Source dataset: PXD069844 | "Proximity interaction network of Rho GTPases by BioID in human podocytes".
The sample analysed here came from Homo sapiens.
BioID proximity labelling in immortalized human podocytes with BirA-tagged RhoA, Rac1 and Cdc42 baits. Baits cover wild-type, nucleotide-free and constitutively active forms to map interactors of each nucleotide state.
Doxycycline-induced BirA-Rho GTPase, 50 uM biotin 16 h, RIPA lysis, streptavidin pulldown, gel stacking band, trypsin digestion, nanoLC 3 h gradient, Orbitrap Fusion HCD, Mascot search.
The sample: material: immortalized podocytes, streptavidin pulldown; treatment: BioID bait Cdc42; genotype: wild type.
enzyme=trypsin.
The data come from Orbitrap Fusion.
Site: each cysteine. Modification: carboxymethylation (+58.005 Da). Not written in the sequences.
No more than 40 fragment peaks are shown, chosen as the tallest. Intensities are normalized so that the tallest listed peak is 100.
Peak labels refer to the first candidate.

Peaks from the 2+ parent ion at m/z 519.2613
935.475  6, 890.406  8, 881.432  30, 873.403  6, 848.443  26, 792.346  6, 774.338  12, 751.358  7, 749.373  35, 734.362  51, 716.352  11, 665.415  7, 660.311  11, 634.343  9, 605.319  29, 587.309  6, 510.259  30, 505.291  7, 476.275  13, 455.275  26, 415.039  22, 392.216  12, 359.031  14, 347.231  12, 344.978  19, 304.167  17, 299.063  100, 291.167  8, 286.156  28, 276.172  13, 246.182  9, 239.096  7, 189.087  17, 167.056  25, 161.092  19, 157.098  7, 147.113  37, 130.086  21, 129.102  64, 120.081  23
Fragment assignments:
147.11: y1 +K
246.18: y2 +V
347.23: y3 +T
476.28: y4 +E
605.32: y5 +E
734.36: y6 +E
881.43: y7 +F
157.10: b1 +(fo)-K
304.17: b2 +F
792.35: b6
130.09: y1-NH3
587.31: y5-H2O
716.35: y6-H2O
286.16: b2-H2O
774.34: b6-H2O
873.40: b7-H2O
129.10: a1
276.17: a2
510.26: parent-H2O^2
120.08: F immonium
Best hit: (fo)-KFEEETVK (probable, 90%)
Modifications: formylation on the N-terminus; Chemical formula: C46H72N10O17; Mass error: +0.3 ppm; Intensity explained: 52%; Cleavages seen: 7 of 7; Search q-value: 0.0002; Order taken from the database: none